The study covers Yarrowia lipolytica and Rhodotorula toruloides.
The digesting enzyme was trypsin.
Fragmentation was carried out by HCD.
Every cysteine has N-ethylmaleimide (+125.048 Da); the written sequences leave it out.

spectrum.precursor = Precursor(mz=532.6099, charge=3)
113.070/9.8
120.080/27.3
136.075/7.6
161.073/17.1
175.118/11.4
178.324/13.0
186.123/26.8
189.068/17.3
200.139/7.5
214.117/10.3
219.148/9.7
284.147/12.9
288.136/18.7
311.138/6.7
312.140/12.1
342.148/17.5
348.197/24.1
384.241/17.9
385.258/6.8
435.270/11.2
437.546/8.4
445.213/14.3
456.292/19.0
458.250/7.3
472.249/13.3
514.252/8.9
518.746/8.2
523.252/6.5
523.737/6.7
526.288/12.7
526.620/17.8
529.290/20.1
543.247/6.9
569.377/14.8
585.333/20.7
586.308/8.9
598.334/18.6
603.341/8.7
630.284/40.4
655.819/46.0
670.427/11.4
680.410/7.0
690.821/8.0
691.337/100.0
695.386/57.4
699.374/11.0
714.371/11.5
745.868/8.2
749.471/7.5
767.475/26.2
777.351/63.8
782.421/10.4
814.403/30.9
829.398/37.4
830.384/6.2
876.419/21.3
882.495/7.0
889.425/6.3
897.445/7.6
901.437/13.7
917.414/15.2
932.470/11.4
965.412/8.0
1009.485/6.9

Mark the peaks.
b2-17^2+ (120.080), imm Y (136.075), y1 (175.118), y5^2+ (348.197), y3 (435.270), b4 (472.249), b5 (585.333), y4 (598.334), y5 (695.386), b6 (699.374), y6 (782.421), b7 (814.403), y7 (897.445), b8 (901.437)

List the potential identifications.
RVESLNDSPYFIR, confident, 99%

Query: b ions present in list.
b4, b5, b6, b7 and b8.

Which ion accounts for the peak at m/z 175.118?
You are looking at y1 at m/z 175.118, which corresponds to the last residue (R), charge 1+.